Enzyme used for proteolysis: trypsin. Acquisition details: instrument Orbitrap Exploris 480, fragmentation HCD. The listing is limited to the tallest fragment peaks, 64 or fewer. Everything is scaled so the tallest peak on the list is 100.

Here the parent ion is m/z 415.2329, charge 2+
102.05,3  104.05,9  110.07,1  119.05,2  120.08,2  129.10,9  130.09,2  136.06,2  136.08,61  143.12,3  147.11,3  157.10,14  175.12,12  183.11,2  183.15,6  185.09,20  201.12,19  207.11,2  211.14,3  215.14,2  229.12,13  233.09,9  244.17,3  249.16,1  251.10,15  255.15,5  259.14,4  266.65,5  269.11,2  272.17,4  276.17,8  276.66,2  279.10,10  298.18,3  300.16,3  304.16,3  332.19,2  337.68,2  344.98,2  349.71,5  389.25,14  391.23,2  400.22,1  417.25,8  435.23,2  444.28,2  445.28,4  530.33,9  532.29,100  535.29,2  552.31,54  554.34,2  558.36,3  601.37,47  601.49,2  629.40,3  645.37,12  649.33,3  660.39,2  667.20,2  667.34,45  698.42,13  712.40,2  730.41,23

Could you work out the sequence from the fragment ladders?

The precursor m/z of 415.2329 at charge 2+ translates to a neutral mass of 828.451 Da.

The y-ion series, read from the C-terminus, with a start of 19.018 (water plus a proton):
y1 175.12: +156.10 = R
y2 272.17: +97.05 = P
y3 435.23: +163.06 = Y
y4 532.29: +97.06 = P
y5 645.37: +113.08 = L/I
End of the y ladder to MH+: 184.09 = maybe P + S; order not shown

The b ladder begins at 1.007 (a proton) and is read from the N-terminus:
b2 185.09: +184.08 = maybe P + S; order not shown
b3 298.18: +113.09 = L/I

Together the steps give [184.08 Da]LPYPR, with each open stretch written as its mass. L is written for L/I.

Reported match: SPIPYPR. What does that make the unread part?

184.08 = SP (calculated 184.085)
The whole peptide comes to 828.449 Da, against 828.451 measured.

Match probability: 0.99
Peak assignments: 136.08 (immonium Y), 157.10 (a2), 175.12 (y1), 185.09 (b2), 255.15 (y2-17), 266.65 (y4(2+)), 272.17 (y2), 298.18 (b3), 435.23 (y3), 532.29 (y4), 645.37 (y5)
Looks chimeric with: VEALLER, charge 2, m/z 415.24; its peaks: 229.12 (b2), 300.16 (b3), 304.16 (y2), 417.25 (y3), 530.33 (y4), 601.37 (y5), 730.41 (y6)